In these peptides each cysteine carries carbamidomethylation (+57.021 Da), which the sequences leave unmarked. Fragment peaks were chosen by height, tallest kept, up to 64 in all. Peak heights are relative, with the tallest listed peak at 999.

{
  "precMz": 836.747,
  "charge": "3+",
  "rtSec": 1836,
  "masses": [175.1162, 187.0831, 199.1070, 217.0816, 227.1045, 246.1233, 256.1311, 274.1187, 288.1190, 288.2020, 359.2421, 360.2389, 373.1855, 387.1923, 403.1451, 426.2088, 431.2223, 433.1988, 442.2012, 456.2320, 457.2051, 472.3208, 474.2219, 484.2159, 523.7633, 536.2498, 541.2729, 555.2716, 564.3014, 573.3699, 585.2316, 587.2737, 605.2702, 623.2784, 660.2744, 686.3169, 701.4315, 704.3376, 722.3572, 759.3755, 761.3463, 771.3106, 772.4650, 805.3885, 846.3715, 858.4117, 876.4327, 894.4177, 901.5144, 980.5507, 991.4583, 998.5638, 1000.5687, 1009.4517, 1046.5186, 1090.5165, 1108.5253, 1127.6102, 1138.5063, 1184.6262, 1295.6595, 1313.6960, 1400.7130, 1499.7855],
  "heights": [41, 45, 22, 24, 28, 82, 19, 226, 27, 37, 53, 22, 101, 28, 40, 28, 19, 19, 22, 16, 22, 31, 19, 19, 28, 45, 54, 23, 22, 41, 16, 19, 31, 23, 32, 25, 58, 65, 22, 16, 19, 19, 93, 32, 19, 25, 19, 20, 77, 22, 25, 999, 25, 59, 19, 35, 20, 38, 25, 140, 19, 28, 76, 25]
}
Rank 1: SWVYSVTADVSEGEPEAQTLAIR
Estimated probability: 99%
Lower-ranked matches: n/a
Formula: C110H170N28O39; Calculated monoisotopic mass: 2507.2180 Da; Intensity explained: 80%; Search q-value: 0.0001; Neutral mass: 2507.219 Da; Order taken from the database: S1-W2, T7-A8, S11-E12
Peak labels:
y1 +R: 175.1162
y2 +I: 288.2020
y3 +A: 359.2421
y4 +L: 472.3208
y5 +T: 573.3699
y6 +Q: 701.4315
y7 +A: 772.4650
y8 +E: 901.5144
y9 +P: 998.5638
y10 +E: 1127.6102
y10^2: 564.3014
y11 +G: 1184.6262
y13 +SE: 1400.7130
y14 +V: 1499.7855
b2 +SW: 274.1187
b3 +V: 373.1855
b4 +Y: 536.2498
b5 +S: 623.2784
b6 +V: 722.3572
b8 +TA: 894.4177
b9 +D: 1009.4517
b10 +V: 1108.5253
y9-H2O: 980.5507
y12-H2O: 1295.6595
b5-H2O: 605.2702
b6-H2O: 704.3376
b7-H2O: 805.3885
b8-H2O: 876.4327
b9-H2O: 991.4583
b10-H2O: 1090.5165
a2: 246.1233
internal EP-CO: 199.1070
internal SE: 217.0816
internal EP: 227.1045
internal TAD: 288.1190
internal SEGE: 403.1451

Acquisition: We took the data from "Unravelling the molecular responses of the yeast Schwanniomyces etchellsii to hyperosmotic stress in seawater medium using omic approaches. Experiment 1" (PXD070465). Sample details: organism: Schwanniomyces etchellsii; strain: CECT 11406; material: yeast cells. Protein digestion was performed with trypsin. The instrument used was TripleTOF 6600+.